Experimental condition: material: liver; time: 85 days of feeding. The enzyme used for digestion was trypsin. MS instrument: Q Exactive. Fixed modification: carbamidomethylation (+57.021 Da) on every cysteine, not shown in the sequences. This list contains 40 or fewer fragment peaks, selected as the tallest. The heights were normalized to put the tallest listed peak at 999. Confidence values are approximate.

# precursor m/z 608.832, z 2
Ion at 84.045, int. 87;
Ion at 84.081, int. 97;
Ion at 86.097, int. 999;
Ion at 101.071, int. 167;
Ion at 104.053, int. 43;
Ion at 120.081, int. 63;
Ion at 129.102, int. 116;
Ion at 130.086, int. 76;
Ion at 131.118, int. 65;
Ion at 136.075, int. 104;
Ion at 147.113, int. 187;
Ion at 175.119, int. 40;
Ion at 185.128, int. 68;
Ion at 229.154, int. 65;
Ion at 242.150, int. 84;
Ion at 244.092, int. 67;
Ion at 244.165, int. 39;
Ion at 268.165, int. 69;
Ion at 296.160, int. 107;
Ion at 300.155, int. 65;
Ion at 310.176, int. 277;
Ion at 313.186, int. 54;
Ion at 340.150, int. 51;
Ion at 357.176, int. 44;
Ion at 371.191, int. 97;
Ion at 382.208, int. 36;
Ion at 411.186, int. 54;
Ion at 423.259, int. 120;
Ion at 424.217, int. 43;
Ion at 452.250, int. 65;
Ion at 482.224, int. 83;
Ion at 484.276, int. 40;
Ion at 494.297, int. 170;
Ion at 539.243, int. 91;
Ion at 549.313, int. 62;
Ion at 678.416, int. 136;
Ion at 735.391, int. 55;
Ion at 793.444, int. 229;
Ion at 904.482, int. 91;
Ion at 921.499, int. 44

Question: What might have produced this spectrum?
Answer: [-17.0265]-QALQDALALYK - very high, 99%

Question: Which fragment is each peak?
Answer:
  84.045 a1
  84.081 Imm-K-NH3
  86.097 Imm-L/I
  101.071 Imm-Q
  129.102 y1-H2O
  130.086 y1-NH3
  136.075 Imm-Y
  147.113 y1
  185.128 int AL
  242.150 int LQ
  244.092 int QD
  268.165 a3
  296.160 b3
  300.155 int DAL
  310.176 y2
  313.186 int ALQ
  357.176 int LQD
  371.191 int DALA
  423.259 y3
  424.217 b4
  452.250 y8-H2O^2
  494.297 y4
  539.243 b5
  678.416 y6
  793.444 y7
  904.482 y8-NH3
  921.499 y8